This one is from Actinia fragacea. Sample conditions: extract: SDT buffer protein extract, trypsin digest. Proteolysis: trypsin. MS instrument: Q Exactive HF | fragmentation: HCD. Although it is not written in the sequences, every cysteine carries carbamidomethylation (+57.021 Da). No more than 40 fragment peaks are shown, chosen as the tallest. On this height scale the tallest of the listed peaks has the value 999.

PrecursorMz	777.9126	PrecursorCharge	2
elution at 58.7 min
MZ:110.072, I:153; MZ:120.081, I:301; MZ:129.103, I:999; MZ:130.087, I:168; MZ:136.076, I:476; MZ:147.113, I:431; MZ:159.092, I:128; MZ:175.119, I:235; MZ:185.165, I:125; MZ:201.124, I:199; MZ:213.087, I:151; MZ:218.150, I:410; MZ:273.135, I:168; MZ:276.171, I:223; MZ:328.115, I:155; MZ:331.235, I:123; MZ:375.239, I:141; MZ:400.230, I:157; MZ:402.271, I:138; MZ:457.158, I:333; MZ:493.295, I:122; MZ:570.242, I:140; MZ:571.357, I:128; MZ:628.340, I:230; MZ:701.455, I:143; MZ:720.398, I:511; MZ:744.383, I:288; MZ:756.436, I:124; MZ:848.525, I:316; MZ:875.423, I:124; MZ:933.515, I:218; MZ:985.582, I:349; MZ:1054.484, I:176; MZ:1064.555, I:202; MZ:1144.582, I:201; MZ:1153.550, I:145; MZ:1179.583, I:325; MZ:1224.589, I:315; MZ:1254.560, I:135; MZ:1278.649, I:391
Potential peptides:
* DPDELHFTVVALAK (confident, 99%)
Modifications: none | Chemical formula: C71H111N17O22 | Theoretical neutral mass: 1553.8090 Da | Share of listed intensity explained: 59% | Observed mass: 1553.811 Da
Interpreted peaks:
MZ:110.072, I:153, assignment:Imm-H; MZ:120.081, I:301, assignment:Imm-F; MZ:129.103, I:999, assignment:y1-18; MZ:130.087, I:168, assignment:y1-17; MZ:136.076, I:476, assignment:unknown; MZ:147.113, I:431, assignment:y1; MZ:159.092, I:128, assignment:unknown; MZ:175.119, I:235, assignment:unknown; MZ:185.165, I:125, assignment:unknown; MZ:201.124, I:199, assignment:y2-17; MZ:213.087, I:151, assignment:b2; MZ:218.150, I:410, assignment:y2; MZ:273.135, I:168, assignment:unknown; MZ:276.171, I:223, assignment:unknown; MZ:328.115, I:155, assignment:b3; MZ:331.235, I:123, assignment:y3; MZ:375.239, I:141, assignment:unknown; MZ:400.230, I:157, assignment:unknown; MZ:402.271, I:138, assignment:y4; MZ:457.158, I:333, assignment:b4; MZ:493.295, I:122, assignment:y9^2; MZ:570.242, I:140, assignment:b5; MZ:571.357, I:128, assignment:unknown; MZ:628.340, I:230, assignment:unknown; MZ:701.455, I:143, assignment:y7; MZ:720.398, I:511, assignment:y13^2; MZ:744.383, I:288, assignment:unknown; MZ:756.436, I:124, assignment:unknown; MZ:848.525, I:316, assignment:y8; MZ:875.423, I:124, assignment:unknown; MZ:933.515, I:218, assignment:unknown; MZ:985.582, I:349, assignment:y9; MZ:1054.484, I:176, assignment:b9; MZ:1064.555, I:202, assignment:unknown; MZ:1144.582, I:201, assignment:unknown; MZ:1153.550, I:145, assignment:b10; MZ:1179.583, I:325, assignment:unknown; MZ:1224.589, I:315, assignment:b11; MZ:1254.560, I:135, assignment:unknown; MZ:1278.649, I:391, assignment:unknown